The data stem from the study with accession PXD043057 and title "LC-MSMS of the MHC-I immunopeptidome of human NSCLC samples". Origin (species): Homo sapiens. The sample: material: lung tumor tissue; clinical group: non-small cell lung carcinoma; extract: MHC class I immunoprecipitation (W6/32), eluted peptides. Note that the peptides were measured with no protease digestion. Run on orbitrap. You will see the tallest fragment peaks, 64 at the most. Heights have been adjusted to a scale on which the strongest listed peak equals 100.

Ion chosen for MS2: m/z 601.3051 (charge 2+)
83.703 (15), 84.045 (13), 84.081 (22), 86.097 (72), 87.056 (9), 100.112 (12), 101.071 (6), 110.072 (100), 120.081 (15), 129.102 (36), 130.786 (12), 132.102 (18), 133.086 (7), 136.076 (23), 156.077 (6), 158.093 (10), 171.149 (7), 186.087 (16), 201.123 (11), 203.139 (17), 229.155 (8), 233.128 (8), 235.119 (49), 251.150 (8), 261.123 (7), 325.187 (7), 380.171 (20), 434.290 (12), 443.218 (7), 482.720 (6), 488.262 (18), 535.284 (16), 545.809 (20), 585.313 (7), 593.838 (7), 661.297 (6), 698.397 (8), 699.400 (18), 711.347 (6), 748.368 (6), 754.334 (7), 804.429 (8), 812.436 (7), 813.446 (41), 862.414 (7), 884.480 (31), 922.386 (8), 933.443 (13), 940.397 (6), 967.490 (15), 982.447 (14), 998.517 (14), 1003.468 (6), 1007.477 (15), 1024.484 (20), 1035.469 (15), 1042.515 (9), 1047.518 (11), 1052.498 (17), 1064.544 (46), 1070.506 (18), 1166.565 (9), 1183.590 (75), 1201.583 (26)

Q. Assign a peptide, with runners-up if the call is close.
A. HPYMKDLNAL, probability 0.99

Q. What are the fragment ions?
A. y1 (132.102) | y2 (203.139) | y7 (804.429) | y8 (967.490) | y9 (1064.544) | b2 (235.119) | b7++ (443.218) | b9 (1070.506) | y9-NH3 (1047.518) | b3-H2O (380.171) | b6-H2O (754.334) | b8-NH3 (982.447) | b9-H2O (1052.498) | a9 (1042.515) | internal PYMKDL (748.368) | K-NH3 immonium (84.081) | L/I immonium (86.097) | N immonium (87.056) | H immonium (110.072) | Y immonium (136.076)
Likely co-fragmented peptide: RPYAPINANAI [z=2] - b4 (488.262) | b5 (585.313) | b6 (698.397) | b7 (812.436)